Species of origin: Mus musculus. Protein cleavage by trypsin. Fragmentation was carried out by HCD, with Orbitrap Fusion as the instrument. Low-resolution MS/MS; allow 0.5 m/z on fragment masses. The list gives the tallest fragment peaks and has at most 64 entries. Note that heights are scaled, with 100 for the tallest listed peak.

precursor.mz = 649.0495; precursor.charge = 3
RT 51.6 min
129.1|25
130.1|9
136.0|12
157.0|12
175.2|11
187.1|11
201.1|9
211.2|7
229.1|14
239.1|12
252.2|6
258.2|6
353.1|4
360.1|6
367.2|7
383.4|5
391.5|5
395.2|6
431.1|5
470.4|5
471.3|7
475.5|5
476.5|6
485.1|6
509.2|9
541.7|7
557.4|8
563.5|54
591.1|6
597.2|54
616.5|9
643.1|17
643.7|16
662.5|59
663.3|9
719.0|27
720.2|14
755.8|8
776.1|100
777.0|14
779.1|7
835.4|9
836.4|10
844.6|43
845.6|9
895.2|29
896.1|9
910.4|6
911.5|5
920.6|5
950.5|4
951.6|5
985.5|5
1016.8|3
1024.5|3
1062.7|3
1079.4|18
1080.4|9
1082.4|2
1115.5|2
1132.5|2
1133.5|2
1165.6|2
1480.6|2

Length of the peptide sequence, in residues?
17 amino acid residues.

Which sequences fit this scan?
GVTHNIPLLREVIINTR 99%

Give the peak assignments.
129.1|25 [a2]
130.1|9 [?]
136.0|12 [?]
157.0|12 [b2]
175.2|11 [y1]
187.1|11 [?]
201.1|9 [?]
211.2|7 [?]
229.1|14 [?]
239.1|12 [?]
252.2|6 [y4^2]
258.2|6 [?]
353.1|4 [?]
360.1|6 [b7^2]
367.2|7 [a4]
383.4|5 [?]
391.5|5 [?]
395.2|6 [b4]
431.1|5 [?]
470.4|5 [?]
471.3|7 [?]
475.5|5 [?]
476.5|6 [?]
485.1|6 [?]
509.2|9 [b5]
541.7|7 [?]
557.4|8 [?]
563.5|54 [y14^3]
591.1|6 [?]
597.2|54 [y15^3]
616.5|9 [y5]
643.1|17 [precursor-H2O^3]
643.7|16 [?]
662.5|59 [y11^2]
663.3|9 [?]
719.0|27 [y12^2]
720.2|14 [?]
755.8|8 [?]
776.1|100 [y13^2]
777.0|14 [?]
779.1|7 [?]
835.4|9 [b15^2 or y14-H2O^2]
836.4|10 [?]
844.6|43 [y7 or y14^2]
845.6|9 [?]
895.2|29 [y15^2]
896.1|9 [?]
910.4|6 [?]
911.5|5 [?]
920.6|5 [?]
950.5|4 [?]
951.6|5 [?]
985.5|5 [?]
1016.8|3 [?]
1024.5|3 [?]
1062.7|3 [?]
1079.4|18 [?]
1080.4|9 [?]
1082.4|2 [?]
1115.5|2 [?]
1132.5|2 [?]
1133.5|2 [?]
1165.6|2 [?]
1480.6|2 [?]

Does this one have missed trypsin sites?
No cut occurred after R10, so the count is 1.